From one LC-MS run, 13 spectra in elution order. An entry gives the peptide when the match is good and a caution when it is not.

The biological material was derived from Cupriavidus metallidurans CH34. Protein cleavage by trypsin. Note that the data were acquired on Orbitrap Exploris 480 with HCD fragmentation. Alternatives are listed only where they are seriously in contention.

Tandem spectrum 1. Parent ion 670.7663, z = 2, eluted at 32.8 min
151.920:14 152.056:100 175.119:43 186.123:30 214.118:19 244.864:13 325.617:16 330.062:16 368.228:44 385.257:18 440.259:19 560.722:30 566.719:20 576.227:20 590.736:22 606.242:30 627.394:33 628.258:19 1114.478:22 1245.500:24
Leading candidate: none found
Neutral mass: 1339.518 Da

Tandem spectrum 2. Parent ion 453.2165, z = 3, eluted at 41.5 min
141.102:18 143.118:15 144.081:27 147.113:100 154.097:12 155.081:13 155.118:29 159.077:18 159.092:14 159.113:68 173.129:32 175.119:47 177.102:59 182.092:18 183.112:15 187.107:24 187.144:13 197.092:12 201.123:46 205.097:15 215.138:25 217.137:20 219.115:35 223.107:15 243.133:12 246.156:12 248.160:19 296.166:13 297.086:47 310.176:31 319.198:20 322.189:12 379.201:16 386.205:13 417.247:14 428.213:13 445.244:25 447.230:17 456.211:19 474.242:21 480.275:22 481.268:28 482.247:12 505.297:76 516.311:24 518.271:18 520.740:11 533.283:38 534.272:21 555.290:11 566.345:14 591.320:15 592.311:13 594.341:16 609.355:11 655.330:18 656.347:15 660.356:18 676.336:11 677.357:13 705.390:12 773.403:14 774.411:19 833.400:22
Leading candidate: no confident match
Neutral mass: 1356.628 Da

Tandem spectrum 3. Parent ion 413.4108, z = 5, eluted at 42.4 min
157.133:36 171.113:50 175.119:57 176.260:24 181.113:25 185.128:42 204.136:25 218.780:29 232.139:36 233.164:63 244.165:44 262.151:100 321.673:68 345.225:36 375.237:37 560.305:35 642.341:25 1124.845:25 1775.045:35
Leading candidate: no reliable match
Neutral mass: 2062.018 Da

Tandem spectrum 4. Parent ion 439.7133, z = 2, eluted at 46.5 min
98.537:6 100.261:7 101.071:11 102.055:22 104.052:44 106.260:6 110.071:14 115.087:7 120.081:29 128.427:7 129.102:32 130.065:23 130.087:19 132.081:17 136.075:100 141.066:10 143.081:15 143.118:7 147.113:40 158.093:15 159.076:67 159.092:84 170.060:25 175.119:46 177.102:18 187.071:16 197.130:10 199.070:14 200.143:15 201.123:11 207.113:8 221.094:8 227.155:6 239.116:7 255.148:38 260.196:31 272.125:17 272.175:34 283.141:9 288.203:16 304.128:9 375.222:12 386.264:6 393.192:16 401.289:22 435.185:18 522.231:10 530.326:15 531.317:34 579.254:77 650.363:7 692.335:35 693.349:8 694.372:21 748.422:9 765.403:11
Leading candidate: WLGEMSR (90%)
Protein match: Lytic transglycosylase (Rmet_3099, Q1LIQ5)
Protein positions: 72-78
Protein's organism: Cupriavidus metallidurans
Neutral mass: 877.412 Da
Identified fragments:
98.537 6 unassigned
100.261 7 unassigned
101.071 11 unassigned
102.055 22 Imm-E
104.052 44 Imm-M
106.260 6 unassigned
110.071 14 unassigned
115.087 7 unassigned
120.081 29 unassigned
128.427 7 unassigned
129.102 32 unassigned
130.065 23 unassigned
130.087 19 unassigned
132.081 17 unassigned
136.075 100 unassigned
141.066 10 unassigned
143.081 15 unassigned
143.118 7 unassigned
147.113 40 unassigned
158.093 15 y1-NH3
159.076 67 unassigned
159.092 84 Imm-W
170.060 25 unassigned
175.119 46 y1
177.102 18 unassigned
187.071 16 unassigned
197.130 10 unassigned
199.070 14 unassigned
200.143 15 unassigned
201.123 11 unassigned
207.113 8 unassigned
221.094 8 unassigned
227.155 6 unassigned
239.116 7 unassigned
255.148 38 unassigned
260.196 31 unassigned
272.125 17 unassigned
272.175 34 a2
283.141 9 unassigned
288.203 16 unassigned
304.128 9 unassigned
375.222 12 unassigned
386.264 6 unassigned
393.192 16 y3
401.289 22 unassigned
435.185 18 unassigned
522.231 10 y4
530.326 15 unassigned
531.317 34 unassigned
579.254 77 y5
650.363 7 unassigned
692.335 35 y6
693.349 8 unassigned
694.372 21 unassigned
748.422 9 unassigned
765.403 11 unassigned

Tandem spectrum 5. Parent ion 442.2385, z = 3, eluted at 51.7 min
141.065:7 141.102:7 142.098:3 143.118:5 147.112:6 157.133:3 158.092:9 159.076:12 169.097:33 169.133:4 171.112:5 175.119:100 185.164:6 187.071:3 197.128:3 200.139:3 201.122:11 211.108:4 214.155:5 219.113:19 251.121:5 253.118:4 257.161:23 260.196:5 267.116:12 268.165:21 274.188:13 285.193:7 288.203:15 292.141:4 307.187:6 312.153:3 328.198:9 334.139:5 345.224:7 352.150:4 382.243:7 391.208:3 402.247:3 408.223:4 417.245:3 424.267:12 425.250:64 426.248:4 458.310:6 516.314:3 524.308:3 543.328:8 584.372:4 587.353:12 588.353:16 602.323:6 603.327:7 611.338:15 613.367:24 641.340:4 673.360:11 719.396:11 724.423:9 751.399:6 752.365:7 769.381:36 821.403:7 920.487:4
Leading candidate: no peptide assigned
Neutral mass: 1323.694 Da

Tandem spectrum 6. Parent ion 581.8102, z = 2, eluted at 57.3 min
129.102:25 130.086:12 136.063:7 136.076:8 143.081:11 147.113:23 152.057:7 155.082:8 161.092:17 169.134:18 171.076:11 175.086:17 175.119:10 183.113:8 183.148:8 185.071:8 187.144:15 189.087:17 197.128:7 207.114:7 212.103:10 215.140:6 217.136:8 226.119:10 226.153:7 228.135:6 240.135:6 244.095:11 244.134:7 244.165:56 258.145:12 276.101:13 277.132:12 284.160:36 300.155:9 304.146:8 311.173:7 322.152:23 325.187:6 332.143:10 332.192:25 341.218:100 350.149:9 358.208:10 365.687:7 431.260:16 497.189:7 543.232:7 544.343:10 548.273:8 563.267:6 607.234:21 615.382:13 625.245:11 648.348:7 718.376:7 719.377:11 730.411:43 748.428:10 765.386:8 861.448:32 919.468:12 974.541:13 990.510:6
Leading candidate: unassigned
Neutral mass: 1161.606 Da

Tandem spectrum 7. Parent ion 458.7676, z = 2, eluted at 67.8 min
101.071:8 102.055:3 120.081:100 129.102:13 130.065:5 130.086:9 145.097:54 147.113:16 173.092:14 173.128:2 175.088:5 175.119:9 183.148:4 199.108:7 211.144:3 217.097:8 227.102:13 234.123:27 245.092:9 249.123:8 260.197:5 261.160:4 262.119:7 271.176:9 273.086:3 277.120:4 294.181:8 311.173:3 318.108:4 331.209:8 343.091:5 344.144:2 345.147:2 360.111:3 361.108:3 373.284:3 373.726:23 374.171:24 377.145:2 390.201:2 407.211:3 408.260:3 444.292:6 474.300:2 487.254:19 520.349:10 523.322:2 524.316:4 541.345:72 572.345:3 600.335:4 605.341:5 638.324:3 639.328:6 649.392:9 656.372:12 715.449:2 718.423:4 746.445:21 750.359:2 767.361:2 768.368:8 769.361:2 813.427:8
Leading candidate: TPLMLSVR (70%)
Neutral mass: 915.521 Da
Identified fragments:
101.071 8 unassigned
102.055 3 unassigned
120.081 100 unassigned
129.102 13 unassigned
130.065 5 unassigned
130.086 9 unassigned
145.097 54 unassigned
147.113 16 unassigned
173.092 14 unassigned
173.128 2 unassigned
175.088 5 unassigned
175.119 9 y1
183.148 4 unassigned
199.108 7 b2
211.144 3 unassigned
217.097 8 unassigned
227.102 13 unassigned
234.123 27 unassigned
245.092 9 unassigned
249.123 8 unassigned
260.197 5 unassigned
261.160 4 unassigned
262.119 7 unassigned
271.176 9 unassigned
273.086 3 unassigned
277.120 4 unassigned
294.181 8 b3-H2O
311.173 3 unassigned
318.108 4 unassigned
331.209 8 unassigned
343.091 5 unassigned
344.144 2 unassigned
345.147 2 unassigned
360.111 3 unassigned
361.108 3 unassigned
373.284 3 unassigned
373.726 23 unassigned
374.171 24 unassigned
377.145 2 unassigned
390.201 2 unassigned
407.211 3 unassigned
408.260 3 unassigned
444.292 6 unassigned
474.300 2 y4
487.254 19 unassigned
520.349 10 unassigned
523.322 2 unassigned
524.316 4 unassigned
541.345 72 unassigned
572.345 3 unassigned
600.335 4 unassigned
605.341 5 y5
638.324 3 unassigned
639.328 6 unassigned
649.392 9 unassigned
656.372 12 unassigned
715.449 2 unassigned
718.423 4 y6
746.445 21 unassigned
750.359 2 unassigned
767.361 2 unassigned
768.368 8 unassigned
769.361 2 unassigned
813.427 8 unassigned
Likely co-fragmented peptide: NFDPLGVR, 2+, precursor 459.25. Ions: b2 262.119, y3 331.209, b3 377.145, y4 444.292, y5 541.345, y6 656.372

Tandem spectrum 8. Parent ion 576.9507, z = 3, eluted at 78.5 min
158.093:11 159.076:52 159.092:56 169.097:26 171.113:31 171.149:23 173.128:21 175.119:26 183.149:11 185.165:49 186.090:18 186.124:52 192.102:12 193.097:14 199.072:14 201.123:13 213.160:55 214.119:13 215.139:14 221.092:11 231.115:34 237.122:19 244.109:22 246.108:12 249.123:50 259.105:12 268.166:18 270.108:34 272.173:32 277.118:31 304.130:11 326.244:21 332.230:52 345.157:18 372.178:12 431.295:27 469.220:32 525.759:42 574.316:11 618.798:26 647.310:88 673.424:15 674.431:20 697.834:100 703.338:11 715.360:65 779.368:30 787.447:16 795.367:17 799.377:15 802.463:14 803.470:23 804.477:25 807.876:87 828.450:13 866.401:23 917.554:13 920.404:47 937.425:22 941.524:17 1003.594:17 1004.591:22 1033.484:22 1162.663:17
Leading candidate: not identified
Neutral mass: 1727.830 Da

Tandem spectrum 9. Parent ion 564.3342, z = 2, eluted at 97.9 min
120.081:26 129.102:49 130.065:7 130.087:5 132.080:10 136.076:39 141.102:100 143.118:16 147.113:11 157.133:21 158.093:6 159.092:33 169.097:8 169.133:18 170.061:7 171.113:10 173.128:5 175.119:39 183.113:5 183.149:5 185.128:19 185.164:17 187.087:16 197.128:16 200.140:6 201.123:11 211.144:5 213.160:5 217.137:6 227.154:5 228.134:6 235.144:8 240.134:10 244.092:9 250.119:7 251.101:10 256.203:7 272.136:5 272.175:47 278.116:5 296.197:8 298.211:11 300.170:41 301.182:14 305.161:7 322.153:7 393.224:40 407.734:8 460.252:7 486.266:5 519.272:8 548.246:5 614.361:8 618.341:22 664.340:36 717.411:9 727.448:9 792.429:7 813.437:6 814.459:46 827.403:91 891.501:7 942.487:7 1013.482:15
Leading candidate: LSIPVVMVNR (95%)
Protein match: Transcriptional regulator, LacI-family (Rmet_1905, Q1LM42)
Protein positions: 158-167
Protein's organism: Cupriavidus metallidurans
Neutral mass: 1126.654 Da
Identified fragments:
120.081 26 unassigned
129.102 49 unassigned
130.065 7 unassigned
130.087 5 unassigned
132.080 10 unassigned
136.076 39 unassigned
141.102 100 unassigned
143.118 16 unassigned
147.113 11 unassigned
157.133 21 unassigned
158.093 6 y1-NH3
159.092 33 unassigned
169.097 8 unassigned
169.133 18 unassigned
170.061 7 unassigned
171.113 10 unassigned
173.128 5 a2
175.119 39 y1
183.113 5 b2-H2O
183.149 5 unassigned
185.128 19 unassigned
185.164 17 unassigned
187.087 16 unassigned
197.128 16 unassigned
200.140 6 unassigned
201.123 11 b2
211.144 5 unassigned
213.160 5 unassigned
217.137 6 unassigned
227.154 5 unassigned
228.134 6 unassigned
235.144 8 unassigned
240.134 10 unassigned
244.092 9 unassigned
250.119 7 unassigned
251.101 10 unassigned
256.203 7 unassigned
272.136 5 y2-NH3
272.175 47 unassigned
278.116 5 unassigned
296.197 8 b3-H2O
298.211 11 unassigned
300.170 41 unassigned
301.182 14 unassigned
305.161 7 unassigned
322.153 7 unassigned
393.224 40 unassigned
407.734 8 y7++
460.252 7 unassigned
486.266 5 unassigned
519.272 8 y4
548.246 5 unassigned
614.361 8 unassigned
618.341 22 y5
664.340 36 unassigned
717.411 9 y6
727.448 9 unassigned
792.429 7 unassigned
813.437 6 unassigned
814.459 46 y7
827.403 91 unassigned
891.501 7 unassigned
942.487 7 unassigned
1013.482 15 unassigned

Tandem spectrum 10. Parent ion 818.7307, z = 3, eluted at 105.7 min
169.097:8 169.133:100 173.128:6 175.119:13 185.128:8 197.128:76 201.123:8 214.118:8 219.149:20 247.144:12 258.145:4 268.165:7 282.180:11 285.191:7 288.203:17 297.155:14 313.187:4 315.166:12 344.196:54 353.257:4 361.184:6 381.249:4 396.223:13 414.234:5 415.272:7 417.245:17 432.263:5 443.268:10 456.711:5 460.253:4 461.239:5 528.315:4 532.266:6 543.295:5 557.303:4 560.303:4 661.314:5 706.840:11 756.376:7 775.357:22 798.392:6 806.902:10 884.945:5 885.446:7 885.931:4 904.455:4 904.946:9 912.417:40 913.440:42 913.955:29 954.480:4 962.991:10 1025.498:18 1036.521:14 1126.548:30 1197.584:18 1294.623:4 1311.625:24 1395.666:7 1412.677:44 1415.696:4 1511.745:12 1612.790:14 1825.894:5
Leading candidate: AGISARALIMPGAC(cam)GDGVEQSHEK (25%)
Neutral mass: 2453.170 Da
Identified fragments:
169.097 8 unassigned
169.133 100 unassigned
173.128 6 unassigned
175.119 13 unassigned
185.128 8 unassigned
197.128 76 unassigned
201.123 8 unassigned
214.118 8 unassigned
219.149 20 unassigned
247.144 12 unassigned
258.145 4 y2-H2O
268.165 7 unassigned
282.180 11 unassigned
285.191 7 unassigned
288.203 17 unassigned
297.155 14 unassigned
313.187 4 unassigned
315.166 12 unassigned
344.196 54 unassigned
353.257 4 unassigned
361.184 6 unassigned
381.249 4 unassigned
396.223 13 unassigned
414.234 5 unassigned
415.272 7 unassigned
417.245 17 unassigned
432.263 5 unassigned
443.268 10 unassigned
456.711 5 unassigned
460.253 4 unassigned
461.239 5 unassigned
528.315 4 unassigned
532.266 6 unassigned
543.295 5 unassigned
557.303 4 unassigned
560.303 4 unassigned
661.314 5 unassigned
706.840 11 unassigned
756.376 7 unassigned
775.357 22 unassigned
798.392 6 unassigned
806.902 10 unassigned
884.945 5 unassigned
885.446 7 unassigned
885.931 4 unassigned
904.455 4 unassigned
904.946 9 b19-H2O++
912.417 40 unassigned
913.440 42 y8
913.955 29 b19++
954.480 4 unassigned
962.991 10 unassigned
1025.498 18 unassigned
1036.521 14 unassigned
1126.548 30 unassigned
1197.584 18 unassigned
1294.623 4 unassigned
1311.625 24 unassigned
1395.666 7 unassigned
1412.677 44 unassigned
1415.696 4 unassigned
1511.745 12 unassigned
1612.790 14 unassigned
1825.894 5 unassigned
Likely co-fragmented peptide: LAPVFVGGVTVTNATLHNEDEIR, 3+, precursor 818.10. Ions: y1 175.119, b2 185.128, b3 282.180, y2 288.203, b4 381.249, y3 417.245, b5 528.315, y5 661.314, y6 775.357, y7 912.417, y8 1025.498, y9 1126.548, y10 1197.584, y11 1311.625, y12 1412.677, y13 1511.745, y14 1612.790, y17 1825.894

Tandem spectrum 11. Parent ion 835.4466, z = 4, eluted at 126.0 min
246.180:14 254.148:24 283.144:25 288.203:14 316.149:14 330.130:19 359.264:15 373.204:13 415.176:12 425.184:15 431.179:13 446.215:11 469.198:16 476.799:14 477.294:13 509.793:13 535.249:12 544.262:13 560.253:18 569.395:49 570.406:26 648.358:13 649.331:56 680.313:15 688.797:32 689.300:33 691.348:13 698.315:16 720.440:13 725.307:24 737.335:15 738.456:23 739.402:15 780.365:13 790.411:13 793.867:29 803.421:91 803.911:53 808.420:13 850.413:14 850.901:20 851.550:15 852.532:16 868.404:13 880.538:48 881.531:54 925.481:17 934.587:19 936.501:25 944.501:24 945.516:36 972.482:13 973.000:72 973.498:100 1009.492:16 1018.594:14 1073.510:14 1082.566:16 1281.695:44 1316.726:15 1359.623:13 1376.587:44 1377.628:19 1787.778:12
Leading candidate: KAPGVVSVLTVDDIPGANEC(cam)GPIIHDDPILVK (90%)
Protein match: Xanthine dehydrogenase, subunit B (xdhB, Q1LPZ8)
Protein positions: 76-107
Protein's organism: Cupriavidus metallidurans
Neutral mass: 3337.757 Da
Identified fragments:
246.180 14 y2
254.148 24 int PGV
283.144 25 unassigned
288.203 14 unassigned
316.149 14 int TVD
330.130 19 int VDD
359.264 15 y3
373.204 13 unassigned
415.176 12 unassigned
425.184 15 unassigned
431.179 13 int TVDD
446.215 11 unassigned
469.198 16 unassigned
476.799 14 b10++
477.294 13 unassigned
509.793 13 unassigned
535.249 12 unassigned
544.262 13 unassigned
560.253 18 unassigned
569.395 49 y5
570.406 26 unassigned
648.358 13 unassigned
649.331 56 unassigned
680.313 15 unassigned
688.797 32 unassigned
689.300 33 unassigned
691.348 13 unassigned
698.315 16 unassigned
720.440 13 b8-H2O
725.307 24 unassigned
737.335 15 unassigned
738.456 23 b8
739.402 15 unassigned
780.365 13 unassigned
790.411 13 unassigned
793.867 29 unassigned
803.421 91 y14++
803.911 53 unassigned
808.420 13 unassigned
850.413 14 unassigned
850.901 20 unassigned
851.550 15 b9
852.532 16 unassigned
868.404 13 unassigned
880.538 48 unassigned
881.531 54 unassigned
925.481 17 unassigned
934.587 19 b10-H2O
936.501 25 y8
944.501 24 unassigned
945.516 36 unassigned
972.482 13 unassigned
973.000 72 y18++
973.498 100 y18++ M+1
1009.492 16 unassigned
1018.594 14 unassigned
1073.510 14 unassigned
1082.566 16 unassigned
1281.695 44 b13
1316.726 15 unassigned
1359.623 13 unassigned
1376.587 44 unassigned
1377.628 19 unassigned
1787.778 12 unassigned

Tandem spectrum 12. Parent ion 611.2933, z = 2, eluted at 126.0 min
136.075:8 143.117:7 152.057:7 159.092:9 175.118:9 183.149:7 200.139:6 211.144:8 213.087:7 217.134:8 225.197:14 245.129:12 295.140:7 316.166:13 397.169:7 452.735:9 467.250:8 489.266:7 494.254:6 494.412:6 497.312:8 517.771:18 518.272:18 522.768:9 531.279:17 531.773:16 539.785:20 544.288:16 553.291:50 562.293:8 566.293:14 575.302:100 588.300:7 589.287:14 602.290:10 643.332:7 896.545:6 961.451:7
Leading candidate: no confident match
Neutral mass: 1220.572 Da

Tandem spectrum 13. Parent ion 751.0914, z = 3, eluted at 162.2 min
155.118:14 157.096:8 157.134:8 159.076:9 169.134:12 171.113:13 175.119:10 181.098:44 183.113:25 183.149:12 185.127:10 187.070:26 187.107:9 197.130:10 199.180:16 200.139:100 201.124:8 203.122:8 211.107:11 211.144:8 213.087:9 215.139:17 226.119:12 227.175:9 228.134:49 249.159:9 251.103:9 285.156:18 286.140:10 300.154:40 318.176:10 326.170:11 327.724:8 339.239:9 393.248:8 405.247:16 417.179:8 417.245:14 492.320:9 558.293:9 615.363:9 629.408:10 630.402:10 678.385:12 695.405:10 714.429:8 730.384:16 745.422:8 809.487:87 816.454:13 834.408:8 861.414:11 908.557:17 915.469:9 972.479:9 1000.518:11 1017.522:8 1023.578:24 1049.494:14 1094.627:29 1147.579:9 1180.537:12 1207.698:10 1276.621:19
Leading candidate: LIEVAPDLVGLTDVADIVGVSR (60%)
Neutral mass: 2250.252 Da
Identified fragments:
155.118 14 unassigned
157.096 8 unassigned
157.134 8 unassigned
159.076 9 unassigned
169.134 12 unassigned
171.113 13 unassigned
175.119 10 y1
181.098 44 unassigned
183.113 25 unassigned
183.149 12 unassigned
185.127 10 unassigned
187.070 26 unassigned
187.107 9 unassigned
197.130 10 unassigned
199.180 16 a2
200.139 100 unassigned
201.124 8 unassigned
203.122 8 unassigned
211.107 11 unassigned
211.144 8 unassigned
213.087 9 unassigned
215.139 17 unassigned
226.119 12 unassigned
227.175 9 b2
228.134 49 unassigned
249.159 9 unassigned
251.103 9 unassigned
285.156 18 unassigned
286.140 10 unassigned
300.154 40 unassigned
318.176 10 unassigned
326.170 11 unassigned
327.724 8 unassigned
339.239 9 unassigned
393.248 8 unassigned
405.247 16 unassigned
417.179 8 unassigned
417.245 14 unassigned
492.320 9 unassigned
558.293 9 unassigned
615.363 9 unassigned
629.408 10 unassigned
630.402 10 y6
678.385 12 unassigned
695.405 10 unassigned
714.429 8 unassigned
730.384 16 unassigned
745.422 8 y7
809.487 87 unassigned
816.454 13 y8
834.408 8 unassigned
861.414 11 unassigned
908.557 17 unassigned
915.469 9 unassigned
972.479 9 unassigned
1000.518 11 unassigned
1017.522 8 unassigned
1023.578 24 unassigned
1049.494 14 unassigned
1094.627 29 unassigned
1147.579 9 unassigned
1180.537 12 unassigned
1207.698 10 unassigned
1276.621 19 unassigned